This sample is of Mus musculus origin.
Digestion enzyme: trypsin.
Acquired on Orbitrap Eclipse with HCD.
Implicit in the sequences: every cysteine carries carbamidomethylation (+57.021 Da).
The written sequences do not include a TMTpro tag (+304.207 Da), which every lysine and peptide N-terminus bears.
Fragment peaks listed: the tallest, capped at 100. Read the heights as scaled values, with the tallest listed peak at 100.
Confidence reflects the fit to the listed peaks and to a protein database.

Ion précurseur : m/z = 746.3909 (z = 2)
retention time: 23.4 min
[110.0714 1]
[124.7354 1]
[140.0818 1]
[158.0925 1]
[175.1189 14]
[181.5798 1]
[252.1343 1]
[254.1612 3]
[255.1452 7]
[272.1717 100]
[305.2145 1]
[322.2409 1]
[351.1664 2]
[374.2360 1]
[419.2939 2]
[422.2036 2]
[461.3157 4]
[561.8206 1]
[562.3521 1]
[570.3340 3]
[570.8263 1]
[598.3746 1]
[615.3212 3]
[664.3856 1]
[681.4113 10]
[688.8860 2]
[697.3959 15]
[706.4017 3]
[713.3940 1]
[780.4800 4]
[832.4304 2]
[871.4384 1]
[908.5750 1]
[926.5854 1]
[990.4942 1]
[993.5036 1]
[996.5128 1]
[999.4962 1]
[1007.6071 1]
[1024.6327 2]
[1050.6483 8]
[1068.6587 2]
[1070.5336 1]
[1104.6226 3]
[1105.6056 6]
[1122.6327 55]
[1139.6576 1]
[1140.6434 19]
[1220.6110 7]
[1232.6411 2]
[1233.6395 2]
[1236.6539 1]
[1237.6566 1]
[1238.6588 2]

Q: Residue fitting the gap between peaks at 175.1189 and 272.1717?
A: The separation is 97.0528, consistent with proline (P) at residue mass 97.0528.

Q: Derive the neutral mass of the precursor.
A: 1490.767 Da, the result of (m/z minus 1.00728) times 2.

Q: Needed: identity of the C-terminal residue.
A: Arginine, written R.

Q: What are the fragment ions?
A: 110.0714 imm(H); 158.0925 y1-NH3; 175.1189 y1; 254.1612 y2-H2O; 255.1452 y2-NH3; 272.1717 y2; 305.2145 cleaved tag; 461.3157 b1; 561.8206 b8-H3PO4++; 598.3746 b2; 681.4113 b3-H3PO4; 697.3959 prec-H3PO4++; 713.3940 y7; 780.4800 b4-H3PO4; 1007.6071 b7-H3PO4; 1122.6327 b8-H3PO4; 1220.6110 b8

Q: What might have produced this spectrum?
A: RHT[+79.9663]VGVADPR (confidence 0.99)

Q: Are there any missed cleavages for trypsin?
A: Yes, 1; the enzyme did not cut after R1.